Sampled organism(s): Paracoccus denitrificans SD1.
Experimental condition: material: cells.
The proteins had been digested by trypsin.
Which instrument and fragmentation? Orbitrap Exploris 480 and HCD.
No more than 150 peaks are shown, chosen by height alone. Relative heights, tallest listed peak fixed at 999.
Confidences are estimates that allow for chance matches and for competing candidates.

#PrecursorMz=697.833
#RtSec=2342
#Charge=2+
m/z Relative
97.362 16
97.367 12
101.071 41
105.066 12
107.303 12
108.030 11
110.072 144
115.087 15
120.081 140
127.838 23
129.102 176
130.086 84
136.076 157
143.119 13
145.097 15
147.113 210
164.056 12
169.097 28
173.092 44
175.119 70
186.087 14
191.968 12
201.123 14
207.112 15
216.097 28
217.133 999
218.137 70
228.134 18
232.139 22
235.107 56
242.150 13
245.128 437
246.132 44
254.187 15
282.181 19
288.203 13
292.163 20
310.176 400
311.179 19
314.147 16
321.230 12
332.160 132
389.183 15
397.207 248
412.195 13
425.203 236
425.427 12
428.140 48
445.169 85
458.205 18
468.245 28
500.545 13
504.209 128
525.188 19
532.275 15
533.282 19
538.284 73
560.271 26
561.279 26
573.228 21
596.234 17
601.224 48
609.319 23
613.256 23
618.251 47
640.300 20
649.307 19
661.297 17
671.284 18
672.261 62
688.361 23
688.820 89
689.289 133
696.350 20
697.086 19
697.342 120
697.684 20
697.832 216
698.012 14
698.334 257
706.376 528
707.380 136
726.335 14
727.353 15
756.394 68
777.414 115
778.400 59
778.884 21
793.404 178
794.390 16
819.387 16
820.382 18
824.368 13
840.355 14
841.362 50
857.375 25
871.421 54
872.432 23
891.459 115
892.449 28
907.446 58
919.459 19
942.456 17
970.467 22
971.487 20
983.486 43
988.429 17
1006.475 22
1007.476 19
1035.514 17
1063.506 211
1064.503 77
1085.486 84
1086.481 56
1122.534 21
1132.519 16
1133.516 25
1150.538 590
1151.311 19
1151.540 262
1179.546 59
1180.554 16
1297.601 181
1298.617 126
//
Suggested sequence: PFSGDNAPAIDYK (confidence 99%)
Mods: none; Explained intensity: 76%; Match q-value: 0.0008; Source protein: Small ribosomal subunit protein bS18 (rpsR, A1B0F7); Protein positions: 14-26; Protein's organism: Paracoccus denitrificans; Cleavage: one end was not made by the enzyme
Annotation: y1 (147.113), y2 (310.176), y3 (425.203), y4 (538.284), y5 (609.319), y6 (706.376), y7 (777.414), y8 (891.459), y9 (1006.475), y10 (1063.506), y11 (1150.538), y12 (1297.601), y12(2+) (649.307), b2 (245.128), b3 (332.160), b4 (389.183), b5 (504.209), b6 (618.251), b7 (689.289), b9 (857.375), b10 (970.467), b11 (1085.486), y1-H2O (129.102), y1-NH3 (130.086), y2-H2O (292.163), y6-H2O (688.361), y11-H2O (1132.519), y11-NH3 (1133.516), y12-H2O(2+) (640.300), b3-H2O (314.147), b6-NH3 (601.224), b7-H2O (671.284), b7-NH3 (672.261), b9-NH3 (840.355), a2 (217.133), a7 (661.297), prec(2+) (697.832), internal-AP (169.097), internal-NA (186.087), internal-FS-CO (207.112), internal-FS (235.107), internal-PAI (282.181), internal-PAID (397.207), internal-PAIDY (560.271), immonium F (120.081), immonium Y (136.076), a2+i (218.137), b2+i (246.132), y2+i (311.179), prec(2+)+i (698.334), y6+i (707.380), y9+i (1007.476), y10+i (1064.503), b11+i (1086.481), y11+i (1151.540)